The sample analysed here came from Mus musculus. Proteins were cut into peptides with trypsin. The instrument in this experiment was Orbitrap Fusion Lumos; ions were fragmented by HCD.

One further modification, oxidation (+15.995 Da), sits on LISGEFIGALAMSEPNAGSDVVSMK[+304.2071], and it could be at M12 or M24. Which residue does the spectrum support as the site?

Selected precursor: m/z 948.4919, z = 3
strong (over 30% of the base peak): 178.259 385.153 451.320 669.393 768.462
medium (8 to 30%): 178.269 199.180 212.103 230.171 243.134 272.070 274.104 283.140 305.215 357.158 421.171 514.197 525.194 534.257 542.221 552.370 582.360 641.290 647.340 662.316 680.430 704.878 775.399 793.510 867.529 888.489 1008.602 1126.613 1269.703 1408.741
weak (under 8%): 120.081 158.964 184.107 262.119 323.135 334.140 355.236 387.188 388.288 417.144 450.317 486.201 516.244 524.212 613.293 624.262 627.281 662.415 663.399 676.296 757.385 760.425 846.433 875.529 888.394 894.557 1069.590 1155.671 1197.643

Position of the modification: M12. Written out: LISGEFIGALAM[+15.9949]SEPNAGSDVVSMK[+304.2071]. Take y2 at 582.360, y3 at 669.393 and y4 at 768.462: this evidence fits M12 and not M24.

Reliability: near certain
Peak identities: immonium F = 120.08, a2 = 199.18, int(SGE) = 274.10, int(PNA) = 283.14, intact tag = 305.22, int(GEF) = 334.14, int(IGAL) = 355.24, int(ISGE) = 387.19, int(SGEF) = 421.17, y1 = 451.32, int(PNAGSD) = 542.22, y2 = 582.36, b6 = 647.34, y3 = 669.39, y11++ = 704.88, b7 = 760.43, y4 = 768.46, y5 = 867.53, b9 = 888.49, y7 = 1069.59, y8 = 1126.61, y9 = 1197.64, y11 = 1408.74